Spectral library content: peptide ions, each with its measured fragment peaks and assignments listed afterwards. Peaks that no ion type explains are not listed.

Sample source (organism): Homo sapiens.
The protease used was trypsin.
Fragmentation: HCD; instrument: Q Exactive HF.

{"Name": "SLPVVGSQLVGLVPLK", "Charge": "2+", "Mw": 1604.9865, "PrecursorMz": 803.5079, "productMz": [129.102,147.114,173.129,201.128,260.199,296.199,298.178,357.254,379.235,626.434,703.447,703.952,1110.693,1209.767], "RelativeIntensity": [26,41,35,17,17,27,22,100,24,23,26,29,56,50], "ion": ["y1-H2O","y1","a2","b2","y2","internal PVV","b3","y3","b4-H2O","y6","y14(2+)","y14(2+) isotope","y11","y12"]}
Certainty: confident, 99%